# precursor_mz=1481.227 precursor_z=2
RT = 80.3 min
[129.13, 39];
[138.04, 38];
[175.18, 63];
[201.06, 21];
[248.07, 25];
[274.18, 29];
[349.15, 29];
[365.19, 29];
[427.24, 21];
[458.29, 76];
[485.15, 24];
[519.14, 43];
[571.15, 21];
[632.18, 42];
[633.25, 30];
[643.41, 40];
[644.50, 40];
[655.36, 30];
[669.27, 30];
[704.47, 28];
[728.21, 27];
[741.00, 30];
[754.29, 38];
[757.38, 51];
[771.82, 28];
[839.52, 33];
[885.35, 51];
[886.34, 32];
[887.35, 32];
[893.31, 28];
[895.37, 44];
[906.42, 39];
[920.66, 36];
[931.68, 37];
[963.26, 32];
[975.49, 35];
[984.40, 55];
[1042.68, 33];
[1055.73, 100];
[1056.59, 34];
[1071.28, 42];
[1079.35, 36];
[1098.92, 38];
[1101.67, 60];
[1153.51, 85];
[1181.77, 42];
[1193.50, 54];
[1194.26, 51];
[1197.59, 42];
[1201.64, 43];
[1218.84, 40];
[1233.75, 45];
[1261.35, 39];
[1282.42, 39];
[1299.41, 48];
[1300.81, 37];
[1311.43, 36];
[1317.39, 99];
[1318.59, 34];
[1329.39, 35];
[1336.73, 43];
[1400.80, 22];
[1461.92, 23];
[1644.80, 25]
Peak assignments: y2 +TK 248.07 | y4 +PI 458.29 | y6 +GQ 643.41 | y7 +N 757.38 | y8 +Y 920.66 | y15 1644.80 | b3 +M[+31.9898]GQ 349.15 | b5 +LG 519.14 | b6 +L 632.18 | b13 1317.39 | y1-H2O 129.13 | b13 13C 1318.59
Call: M[+31.9898]GQLGLGNQTDAVPSPAQIMYNGQPITK (35%); alternatively another sequence or form (65%)
Neutral mass: 2960.439 Da

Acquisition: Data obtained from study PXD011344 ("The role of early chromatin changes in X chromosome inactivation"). Source species: Mus musculus. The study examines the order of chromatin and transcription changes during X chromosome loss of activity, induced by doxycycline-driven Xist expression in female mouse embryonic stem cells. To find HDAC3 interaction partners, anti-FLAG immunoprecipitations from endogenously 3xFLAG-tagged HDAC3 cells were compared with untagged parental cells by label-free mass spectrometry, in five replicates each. Sample conditions: strain: TX1072 female embryonic stem cell line or derived clone; material: embryonic stem cell nuclear extract; extract: anti-FLAG immunoprecipitation, on-bead digest. Proteolysis: trypsin. Precursors were fragmented using HCD; instrument: Orbitrap Fusion. Expect fragment mass errors of up to 0.5 m/z.